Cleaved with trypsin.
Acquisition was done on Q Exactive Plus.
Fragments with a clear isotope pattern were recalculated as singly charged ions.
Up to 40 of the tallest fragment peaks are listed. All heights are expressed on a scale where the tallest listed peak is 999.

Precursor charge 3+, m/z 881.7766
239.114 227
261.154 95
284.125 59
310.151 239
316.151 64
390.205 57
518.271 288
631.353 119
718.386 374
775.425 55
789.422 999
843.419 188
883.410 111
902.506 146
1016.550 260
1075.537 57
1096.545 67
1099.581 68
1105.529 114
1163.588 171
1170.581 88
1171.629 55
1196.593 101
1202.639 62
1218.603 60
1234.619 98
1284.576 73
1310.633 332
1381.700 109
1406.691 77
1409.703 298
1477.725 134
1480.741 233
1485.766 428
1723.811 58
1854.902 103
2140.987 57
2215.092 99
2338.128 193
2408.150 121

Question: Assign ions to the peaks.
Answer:
| m/z | ion |
|---|---|
| 316.151 | b3 |
| 518.271 | y5 |
| 631.353 | y6 |
| 718.386 | y7 |
| 789.422 | y8 |
| 843.419 | b7 |
| 902.506 | y9 |
| 1016.550 | y10 |
| 1099.581 | y11-CH4SO |
| 1163.588 | y11 |
| 1196.593 | b12 |
| 1234.619 | y12 |
| 1310.633 | b13 |
| 1381.700 | a14 |
| 1409.703 | b14 |
| 1480.741 | b15 |
| 1723.811 | b17-H2O |
| 1854.902 | b18 |
| 2215.092 | y22 |

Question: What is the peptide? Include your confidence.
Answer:
#1 VDTIEERPGGAANVAM(ox)NIASLGAQSR, 0.99

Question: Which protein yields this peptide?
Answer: Bifunctional protein HldE (hldE, A0A7H8UCX4), residues 43 to 68.

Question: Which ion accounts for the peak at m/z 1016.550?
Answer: m/z 1016.550, ion y10, the last 10 residues (NIASLGAQSR), charge 1+.